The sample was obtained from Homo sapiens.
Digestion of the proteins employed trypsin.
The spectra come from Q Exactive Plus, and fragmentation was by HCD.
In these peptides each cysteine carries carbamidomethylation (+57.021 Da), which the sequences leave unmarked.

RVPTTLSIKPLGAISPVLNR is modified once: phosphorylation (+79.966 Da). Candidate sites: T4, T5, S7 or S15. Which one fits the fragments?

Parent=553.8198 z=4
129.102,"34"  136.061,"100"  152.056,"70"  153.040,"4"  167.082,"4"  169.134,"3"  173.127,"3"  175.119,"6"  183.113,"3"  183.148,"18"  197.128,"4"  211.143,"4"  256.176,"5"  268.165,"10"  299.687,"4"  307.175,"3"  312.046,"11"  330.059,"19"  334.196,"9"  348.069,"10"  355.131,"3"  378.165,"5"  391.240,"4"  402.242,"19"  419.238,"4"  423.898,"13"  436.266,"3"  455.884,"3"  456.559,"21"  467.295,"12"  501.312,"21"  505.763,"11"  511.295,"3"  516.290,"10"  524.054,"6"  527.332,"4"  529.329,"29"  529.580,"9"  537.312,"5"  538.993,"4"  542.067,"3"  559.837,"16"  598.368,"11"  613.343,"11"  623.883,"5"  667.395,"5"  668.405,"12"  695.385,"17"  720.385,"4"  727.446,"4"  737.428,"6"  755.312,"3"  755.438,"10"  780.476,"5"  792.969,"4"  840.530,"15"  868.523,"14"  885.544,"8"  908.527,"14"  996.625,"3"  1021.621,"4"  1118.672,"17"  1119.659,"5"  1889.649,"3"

b8+ at 868.523 and b9+ at 996.625 can be matched with the modification on S15, but not with it on S7. Localization to S15 is in line with b6+ at 668.405, b8+ at 868.523 and b9+ at 996.625; localization to T5 is not. Looking at b6+ at 668.405, b8+ at 868.523 and b9+ at 996.625, the match is with S15, not with T4. Localized to S15: RVPTTLSIKPLGAIS[+79.9663]PVLNR.

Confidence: 99%
Fragment annotation:
175.12  y1+
256.18  b2+
268.17  int. PLG
299.69  y5++
334.20  y6-H3PO4++
402.24  y3+
436.27  b4-H2O+
501.31  y4+
529.33  prec-H3PO4++++
529.58  prec-H3PO4++++ M+1
537.31  b5-H2O+
559.84  y11-H3PO4++
598.37  y5+
623.88  b12-NH3++
667.40  y6-H3PO4+
668.41  b6+
727.45  a7+
737.43  b7-H2O+
755.44  b7+
780.48  y7-H3PO4+
840.53  a8+
868.52  b8+
908.53  y9-H3PO4+
996.63  b9+
1021.62  y10-H3PO4+
1118.67  y11-H3PO4+